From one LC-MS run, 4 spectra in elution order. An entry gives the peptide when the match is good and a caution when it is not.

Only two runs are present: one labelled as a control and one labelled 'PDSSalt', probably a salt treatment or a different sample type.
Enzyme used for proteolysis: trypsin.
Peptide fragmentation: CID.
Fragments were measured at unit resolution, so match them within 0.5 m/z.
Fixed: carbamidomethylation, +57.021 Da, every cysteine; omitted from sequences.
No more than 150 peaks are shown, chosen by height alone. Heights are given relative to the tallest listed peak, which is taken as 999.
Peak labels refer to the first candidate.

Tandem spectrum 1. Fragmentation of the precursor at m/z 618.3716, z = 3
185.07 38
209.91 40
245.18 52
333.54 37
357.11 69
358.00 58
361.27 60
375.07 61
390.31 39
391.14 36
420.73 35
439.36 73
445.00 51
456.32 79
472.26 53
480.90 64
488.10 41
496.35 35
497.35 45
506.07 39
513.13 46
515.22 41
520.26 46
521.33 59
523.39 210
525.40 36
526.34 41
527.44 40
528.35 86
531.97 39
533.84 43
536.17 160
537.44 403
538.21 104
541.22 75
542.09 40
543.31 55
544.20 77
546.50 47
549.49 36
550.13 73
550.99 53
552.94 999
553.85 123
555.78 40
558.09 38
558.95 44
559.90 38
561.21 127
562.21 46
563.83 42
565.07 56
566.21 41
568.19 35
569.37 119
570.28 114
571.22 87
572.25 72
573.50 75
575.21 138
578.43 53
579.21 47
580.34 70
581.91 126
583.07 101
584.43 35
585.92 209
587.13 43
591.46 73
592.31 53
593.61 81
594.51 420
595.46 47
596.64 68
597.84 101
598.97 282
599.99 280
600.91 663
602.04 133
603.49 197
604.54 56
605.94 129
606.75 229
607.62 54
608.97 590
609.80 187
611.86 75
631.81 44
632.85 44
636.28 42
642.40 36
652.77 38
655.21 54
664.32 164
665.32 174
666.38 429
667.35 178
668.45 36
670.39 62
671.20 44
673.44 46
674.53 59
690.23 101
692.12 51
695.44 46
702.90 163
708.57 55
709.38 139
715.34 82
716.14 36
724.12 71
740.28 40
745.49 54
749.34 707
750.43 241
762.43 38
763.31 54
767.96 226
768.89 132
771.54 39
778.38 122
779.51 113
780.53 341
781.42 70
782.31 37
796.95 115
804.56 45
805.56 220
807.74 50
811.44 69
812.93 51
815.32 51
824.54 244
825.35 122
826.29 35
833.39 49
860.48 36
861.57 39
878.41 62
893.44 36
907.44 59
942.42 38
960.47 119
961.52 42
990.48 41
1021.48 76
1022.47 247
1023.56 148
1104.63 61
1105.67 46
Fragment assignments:
mz,ion
528.35,b11-H2O 2+
537.44,b11 2+ or b6
552.94,y10 2+
569.37,y5
594.51,b12 2+
608.97,y11 2+
636.28,b7
666.38,y6
667.35,y6 iso1
749.34,b8 or b15 2+
780.53,y7
781.42,y7 iso1
805.56,b16 2+
960.47,b10
961.52,b10 iso1
1104.63,y10
1105.67,y10 iso1
Peptide call: TIAHGGVIPNINPVLLPK [toss-up, 50%] / TIAHGGVLPNINPVLLPK [toss-up, 50%]

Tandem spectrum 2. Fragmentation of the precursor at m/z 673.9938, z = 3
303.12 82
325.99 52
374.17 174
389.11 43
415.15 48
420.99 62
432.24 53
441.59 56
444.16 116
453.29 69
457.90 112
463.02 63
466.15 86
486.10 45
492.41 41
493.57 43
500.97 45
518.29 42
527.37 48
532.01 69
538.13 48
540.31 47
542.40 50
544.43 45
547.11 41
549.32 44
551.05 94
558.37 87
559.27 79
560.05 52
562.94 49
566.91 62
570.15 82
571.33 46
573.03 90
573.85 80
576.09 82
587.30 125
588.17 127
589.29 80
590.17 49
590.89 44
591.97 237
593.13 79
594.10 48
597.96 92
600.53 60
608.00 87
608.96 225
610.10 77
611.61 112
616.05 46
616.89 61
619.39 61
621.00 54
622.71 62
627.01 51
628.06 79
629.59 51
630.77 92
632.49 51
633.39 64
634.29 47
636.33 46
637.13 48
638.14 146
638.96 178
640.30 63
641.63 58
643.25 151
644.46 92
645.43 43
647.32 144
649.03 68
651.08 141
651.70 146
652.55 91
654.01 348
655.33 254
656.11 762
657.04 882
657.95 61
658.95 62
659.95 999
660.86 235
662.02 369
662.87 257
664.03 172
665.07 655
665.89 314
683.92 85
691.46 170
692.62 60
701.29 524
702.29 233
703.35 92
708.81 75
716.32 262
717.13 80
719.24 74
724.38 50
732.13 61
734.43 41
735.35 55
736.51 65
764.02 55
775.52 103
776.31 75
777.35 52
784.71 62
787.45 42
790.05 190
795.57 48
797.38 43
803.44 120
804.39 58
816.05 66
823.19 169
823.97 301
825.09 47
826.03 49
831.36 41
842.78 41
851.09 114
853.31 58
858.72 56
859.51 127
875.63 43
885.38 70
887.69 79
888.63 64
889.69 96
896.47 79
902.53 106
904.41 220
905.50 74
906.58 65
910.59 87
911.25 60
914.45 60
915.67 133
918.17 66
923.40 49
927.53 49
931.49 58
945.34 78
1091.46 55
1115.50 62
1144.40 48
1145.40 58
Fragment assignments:
mz,ion
303.12,y2
374.17,y3
558.37,b10 2+
570.15,b5-H2O or y5-NH3
587.30,y5
588.17,b5
608.96,b11 2+
611.61,y11 2+
659.95,y12 2+
701.29,b6
702.29,b6 iso1
716.32,y6 or y13 2+
803.44,y7
804.39,y7 iso1
904.41,y8
905.50,y8 iso1
910.59,y16 2+
945.34,b8
1115.50,b10
Peptide call: AQDCLLPM(ox)GITSENVAQR at M+1 [near certain, 99%]
Elemental formula: C82H139N25O30S2
Order not fixed by the main ion series: A1-Q2, D3-L5, G9-I10, S12-E13, N14-V15, Q17-R18

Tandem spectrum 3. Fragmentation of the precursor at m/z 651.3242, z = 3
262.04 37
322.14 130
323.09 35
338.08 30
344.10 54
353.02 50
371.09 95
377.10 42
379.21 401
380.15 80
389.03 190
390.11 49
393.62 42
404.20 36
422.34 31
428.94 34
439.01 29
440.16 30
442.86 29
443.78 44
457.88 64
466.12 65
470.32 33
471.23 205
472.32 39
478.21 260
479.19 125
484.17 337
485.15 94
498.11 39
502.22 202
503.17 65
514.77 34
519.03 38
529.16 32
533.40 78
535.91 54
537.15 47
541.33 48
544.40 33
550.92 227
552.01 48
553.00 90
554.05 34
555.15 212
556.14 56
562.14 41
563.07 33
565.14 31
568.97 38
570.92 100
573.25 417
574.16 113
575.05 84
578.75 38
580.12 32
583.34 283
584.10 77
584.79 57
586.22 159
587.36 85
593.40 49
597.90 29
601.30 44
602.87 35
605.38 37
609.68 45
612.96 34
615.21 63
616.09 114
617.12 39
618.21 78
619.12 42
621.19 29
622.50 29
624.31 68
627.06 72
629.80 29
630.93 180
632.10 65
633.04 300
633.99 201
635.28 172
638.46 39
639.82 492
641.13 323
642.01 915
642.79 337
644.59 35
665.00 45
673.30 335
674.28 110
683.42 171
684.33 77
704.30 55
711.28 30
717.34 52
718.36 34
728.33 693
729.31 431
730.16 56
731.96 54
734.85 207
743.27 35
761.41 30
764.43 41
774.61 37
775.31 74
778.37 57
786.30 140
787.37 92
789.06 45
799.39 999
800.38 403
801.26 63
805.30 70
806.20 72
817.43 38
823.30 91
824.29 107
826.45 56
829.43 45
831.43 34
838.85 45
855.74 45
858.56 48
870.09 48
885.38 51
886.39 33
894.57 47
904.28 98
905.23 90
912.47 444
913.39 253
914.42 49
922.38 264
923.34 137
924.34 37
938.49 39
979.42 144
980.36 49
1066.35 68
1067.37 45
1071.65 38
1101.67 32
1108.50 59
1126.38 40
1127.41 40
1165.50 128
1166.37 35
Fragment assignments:
mz,ion
471.23,y4
472.32,y4 iso1
583.34,b10 2+
586.22,y5
630.93,b11-H2O 2+
639.82,b11 2+
673.30,y6
674.28,y6 iso1
683.42,b12 2+
704.30,b6
775.31,b7
786.30,y7
787.37,y7 iso1
938.49,b8
1165.50,b10
1166.37,b10 iso1
Peptide call: FQELGEAYQVLSDPAQR at M+1 [very likely, 90%]
Elemental formula: C86H131N23O29
Order not fixed by the main ion series: F1-E6, Q9-V10, P14-R17

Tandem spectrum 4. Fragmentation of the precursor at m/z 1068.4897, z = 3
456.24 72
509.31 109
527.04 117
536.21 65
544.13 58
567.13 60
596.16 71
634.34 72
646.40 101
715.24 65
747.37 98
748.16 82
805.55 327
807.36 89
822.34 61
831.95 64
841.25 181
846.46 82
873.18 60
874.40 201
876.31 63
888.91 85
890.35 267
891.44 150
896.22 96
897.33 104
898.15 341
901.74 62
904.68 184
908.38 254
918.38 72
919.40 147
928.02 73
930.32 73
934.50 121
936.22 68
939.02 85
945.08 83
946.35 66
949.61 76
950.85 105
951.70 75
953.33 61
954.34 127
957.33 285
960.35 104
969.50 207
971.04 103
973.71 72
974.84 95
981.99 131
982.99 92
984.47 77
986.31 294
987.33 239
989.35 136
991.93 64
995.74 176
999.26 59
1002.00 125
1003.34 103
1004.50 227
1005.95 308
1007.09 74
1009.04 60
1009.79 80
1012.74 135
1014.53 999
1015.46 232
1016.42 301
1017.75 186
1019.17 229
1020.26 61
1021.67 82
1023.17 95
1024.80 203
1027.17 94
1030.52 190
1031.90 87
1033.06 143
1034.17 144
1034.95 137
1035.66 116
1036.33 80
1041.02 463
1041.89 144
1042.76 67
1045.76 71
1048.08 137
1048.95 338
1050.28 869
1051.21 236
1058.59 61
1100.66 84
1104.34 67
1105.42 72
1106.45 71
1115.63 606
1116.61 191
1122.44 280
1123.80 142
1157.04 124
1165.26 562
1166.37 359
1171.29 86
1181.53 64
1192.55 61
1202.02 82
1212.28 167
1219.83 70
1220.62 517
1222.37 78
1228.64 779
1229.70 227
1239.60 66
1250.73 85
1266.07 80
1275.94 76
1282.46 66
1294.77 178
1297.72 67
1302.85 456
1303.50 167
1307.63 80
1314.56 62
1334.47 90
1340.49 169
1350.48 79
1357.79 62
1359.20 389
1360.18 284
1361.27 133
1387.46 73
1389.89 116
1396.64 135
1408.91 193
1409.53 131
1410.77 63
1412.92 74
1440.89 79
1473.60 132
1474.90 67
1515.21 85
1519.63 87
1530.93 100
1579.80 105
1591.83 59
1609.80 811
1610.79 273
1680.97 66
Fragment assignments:
mz,ion
874.40,b7
957.33,y8
1058.59,b9
1123.80,b20 2+
1165.26,y21 2+
1302.85,y23 2+
1359.20,y24 2+
1408.91,y25 2+
Peptide call: CPEVLFQPSM(ox)IGMESSGIHETTYNSIMK at M+1 [long shot, 15%] / CPEVLFQPSMIGMESSGIHETTYNSIM(ox)K at M+1 [long shot, 10%]